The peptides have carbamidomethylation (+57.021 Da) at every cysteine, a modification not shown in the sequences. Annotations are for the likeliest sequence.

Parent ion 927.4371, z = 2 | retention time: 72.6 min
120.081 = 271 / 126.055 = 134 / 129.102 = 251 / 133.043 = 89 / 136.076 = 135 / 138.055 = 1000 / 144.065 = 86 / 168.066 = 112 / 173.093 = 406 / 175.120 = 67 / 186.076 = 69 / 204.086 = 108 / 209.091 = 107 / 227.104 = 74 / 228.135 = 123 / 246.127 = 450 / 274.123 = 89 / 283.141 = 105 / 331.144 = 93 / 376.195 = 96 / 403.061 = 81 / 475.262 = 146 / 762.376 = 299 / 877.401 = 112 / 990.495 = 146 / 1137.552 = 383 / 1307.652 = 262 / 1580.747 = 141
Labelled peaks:
| m/z | ion |
|---|---|
| 246.13 | a2 |
| 173.09 | int. TA |
| 1137.55 | y11 |
| 762.38 | y8 |
| 120.08 | imm F |
| 1307.65 | y13 |
| 990.50 | y10 |
| 475.26 | y5 |
| 1580.75 | y16 |
| 877.40 | y9 |
| 376.20 | y4 |
| 133.04 | a1 |
| 274.12 | b2 |
| 175.12 | y1 |
Shortlist: {"CLSDAGLFLDTADVSGGR": 0.99}
Mods: only the fixed ones; Theoretical neutral mass: 1852.8625 Da; Precursor mass error: -1.6 ppm; Bond coverage: 9 of 17; Order not shown by the fragments: C1-L2, S3-A5, G6-L7, T11-D13, S15-G17

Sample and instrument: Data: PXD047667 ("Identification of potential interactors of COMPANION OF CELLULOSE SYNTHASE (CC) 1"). The sample is from Arabidopsis thaliana. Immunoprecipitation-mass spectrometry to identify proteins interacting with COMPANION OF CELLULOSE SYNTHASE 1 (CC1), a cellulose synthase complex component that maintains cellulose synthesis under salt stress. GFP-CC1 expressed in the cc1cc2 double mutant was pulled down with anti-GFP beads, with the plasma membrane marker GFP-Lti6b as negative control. 10-day liquid-grown seedlings; microsomal fraction, GFP-Trap agarose immunoprecipitation, on-bead trypsin digestion, C18 desalting; LC-MS/MS on Q Exactive HF. Recorded for this sample: material: seedlings; time: 10 days growth; medium: liquid half-strength Murashige and Skoog with 1% sucrose; extract: microsomal fraction, anti-GFP immunoprecipitation. Proteolysis: trypsin. The peptide ions were fragmented by HCD; the mass spectrometer was Q Exactive HF.